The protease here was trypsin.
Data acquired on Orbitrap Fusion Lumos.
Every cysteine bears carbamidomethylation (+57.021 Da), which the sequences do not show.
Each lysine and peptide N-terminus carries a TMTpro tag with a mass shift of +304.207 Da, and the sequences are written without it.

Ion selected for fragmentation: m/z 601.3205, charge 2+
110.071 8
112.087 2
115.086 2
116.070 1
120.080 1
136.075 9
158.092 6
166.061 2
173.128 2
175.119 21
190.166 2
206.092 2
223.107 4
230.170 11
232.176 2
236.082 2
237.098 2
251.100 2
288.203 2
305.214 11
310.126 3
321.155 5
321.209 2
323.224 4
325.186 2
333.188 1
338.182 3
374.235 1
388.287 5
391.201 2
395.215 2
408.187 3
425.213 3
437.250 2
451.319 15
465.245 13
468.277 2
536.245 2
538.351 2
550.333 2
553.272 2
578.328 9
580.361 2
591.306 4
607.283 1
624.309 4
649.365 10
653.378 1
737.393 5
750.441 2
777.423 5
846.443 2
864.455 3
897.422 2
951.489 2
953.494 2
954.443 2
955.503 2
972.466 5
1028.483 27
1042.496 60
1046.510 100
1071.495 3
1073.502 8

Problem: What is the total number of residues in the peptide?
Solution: It has 7 residues.

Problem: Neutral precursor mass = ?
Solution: From (m/z − 1.00728) × 2 we get 1200.626 Da.

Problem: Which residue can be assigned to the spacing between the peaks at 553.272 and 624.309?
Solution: Subtraction gives 71.037, which matches the residue mass of alanine (A) (71.037).

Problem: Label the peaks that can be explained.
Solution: 112.087: imm(R-NH3), 136.075: imm(Y), 158.092: y1-NH3, 175.119: y1, 305.214: cleaved tag, 321.155: y2-NH3, 338.182: y2, 408.187: y3-NH3, 425.213: y3, 437.250: a1, 465.245: b1, 536.245: y4-NH3, 550.333: a2, 553.272: y4, 578.328: b2, 607.283: y5-NH3, 624.309: y5, 649.365: b3, 737.393: y6, 777.423: b4, 846.443: b5-H2O, 864.455: b5

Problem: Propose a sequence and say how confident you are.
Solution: CIAQSYR 0.99

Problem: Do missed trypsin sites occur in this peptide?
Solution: Zero missed sites.

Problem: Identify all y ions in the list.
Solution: y1, y2, y3, y4, y5 and y6.

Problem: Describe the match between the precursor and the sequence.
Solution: With a calculated m/z of 601.3196, the error comes to +1.6 ppm.

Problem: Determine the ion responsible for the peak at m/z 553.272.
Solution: The peak at m/z 553.272 is y4: the last 4 residues (QSYR), charge 1+.